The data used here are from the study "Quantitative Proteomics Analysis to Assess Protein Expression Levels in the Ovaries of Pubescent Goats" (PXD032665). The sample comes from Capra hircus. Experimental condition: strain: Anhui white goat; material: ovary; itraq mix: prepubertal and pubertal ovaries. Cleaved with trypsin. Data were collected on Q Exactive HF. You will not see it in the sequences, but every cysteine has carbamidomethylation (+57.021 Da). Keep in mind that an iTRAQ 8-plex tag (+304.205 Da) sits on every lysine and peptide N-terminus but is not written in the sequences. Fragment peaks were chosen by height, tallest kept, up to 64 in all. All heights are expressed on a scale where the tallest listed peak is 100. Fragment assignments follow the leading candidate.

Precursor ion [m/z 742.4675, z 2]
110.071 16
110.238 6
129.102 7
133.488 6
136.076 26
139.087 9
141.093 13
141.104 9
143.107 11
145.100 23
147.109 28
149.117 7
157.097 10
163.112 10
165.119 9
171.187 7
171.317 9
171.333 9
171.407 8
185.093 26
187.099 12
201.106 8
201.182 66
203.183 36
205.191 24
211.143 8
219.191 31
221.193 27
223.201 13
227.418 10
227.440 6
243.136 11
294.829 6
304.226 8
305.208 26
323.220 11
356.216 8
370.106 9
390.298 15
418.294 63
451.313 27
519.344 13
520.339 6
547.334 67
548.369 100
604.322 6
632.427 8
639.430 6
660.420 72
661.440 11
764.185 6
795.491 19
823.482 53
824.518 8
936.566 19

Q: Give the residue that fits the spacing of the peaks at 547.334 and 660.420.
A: The distance between the peaks is 113.086, which fits the residue mass of leucine or isoleucine (L/I), 113.084.

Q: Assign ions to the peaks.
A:
y1 +K: 451.313
y2 +P: 548.369
y4 +YL: 824.518
b1 +L: 418.294
b2 +E: 547.334
b3 +L: 660.420
b4 +Y: 823.482
b5 +L: 936.566
a1: 390.298
a2: 519.344
a3: 632.427
a4: 795.491
LP internal: 211.143
imm. Y: 136.076

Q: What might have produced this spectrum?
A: {"LELYLPK": "99%"}

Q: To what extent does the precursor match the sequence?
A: The m/z should be 742.4708 in theory, so the error is -4.5 ppm.

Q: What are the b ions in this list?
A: b1, b2, b3, b4 and b5.